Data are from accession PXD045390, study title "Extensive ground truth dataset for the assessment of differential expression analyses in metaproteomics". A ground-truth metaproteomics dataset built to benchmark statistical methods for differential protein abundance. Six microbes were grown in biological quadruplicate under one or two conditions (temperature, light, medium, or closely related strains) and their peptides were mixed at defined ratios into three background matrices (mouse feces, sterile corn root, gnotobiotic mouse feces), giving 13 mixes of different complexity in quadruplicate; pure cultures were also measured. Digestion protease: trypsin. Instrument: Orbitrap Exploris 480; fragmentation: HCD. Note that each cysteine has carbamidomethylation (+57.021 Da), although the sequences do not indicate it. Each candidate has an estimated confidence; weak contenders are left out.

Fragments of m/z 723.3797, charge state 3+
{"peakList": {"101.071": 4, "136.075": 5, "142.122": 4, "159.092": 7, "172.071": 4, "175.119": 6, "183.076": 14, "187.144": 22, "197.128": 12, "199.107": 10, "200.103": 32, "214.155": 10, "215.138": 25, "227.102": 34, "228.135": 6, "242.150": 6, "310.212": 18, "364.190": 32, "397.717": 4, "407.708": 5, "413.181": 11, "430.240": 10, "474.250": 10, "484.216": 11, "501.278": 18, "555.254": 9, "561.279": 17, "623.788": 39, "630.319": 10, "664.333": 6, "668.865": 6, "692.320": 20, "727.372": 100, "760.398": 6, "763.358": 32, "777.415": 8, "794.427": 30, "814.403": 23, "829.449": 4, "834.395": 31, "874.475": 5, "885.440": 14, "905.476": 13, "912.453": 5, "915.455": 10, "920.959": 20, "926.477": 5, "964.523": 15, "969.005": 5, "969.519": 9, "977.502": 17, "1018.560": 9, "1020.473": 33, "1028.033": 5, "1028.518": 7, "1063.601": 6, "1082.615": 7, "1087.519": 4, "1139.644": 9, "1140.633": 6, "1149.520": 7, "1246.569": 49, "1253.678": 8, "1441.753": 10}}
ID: LTIAGIREDLGNTSPEAGTPR (prob. 0.99)
Formula: C91H154N28O33 | Monoisotopic mass: 2167.1233 Da | Share of listed intensity explained: 48% | Order not fixed by the main ion series: G5-L10, G18-P20
Identified fragments: 175.12 -> y1, 430.24 -> y4, 501.28 -> y5, 630.32 -> y6, 727.37 -> y7, 364.19 -> y7^2+, 814.40 -> y8, 407.71 -> y8^2+, 915.46 -> y9, 885.44 -> y17^2+, 920.96 -> y18^2+, 977.50 -> y19^2+, 1028.03 -> y20^2+, 215.14 -> b2, 1082.62 -> b10, 1139.64 -> b11, 1253.68 -> b12, 1441.75 -> b14, 912.45 -> y18-NH3^2+, 197.13 -> b2-H2O, 310.21 -> b3-H2O, 668.87 -> b13-H2O^2+, 187.14 -> a2, 172.07 -> internal-GN, 199.11 -> internal-TP, 227.10 -> internal-PE, 242.15 -> internal-IAG
Likely co-fragmented peptide: AQPEWAAMSPMAR (2+, m/z 723.34): 200.10 -> b2, 474.25 -> y4, 561.28 -> y5, 692.32 -> y6, 763.36 -> y7, 834.40 -> y8, 1020.47 -> y9, 1149.52 -> y10, 1246.57 -> y11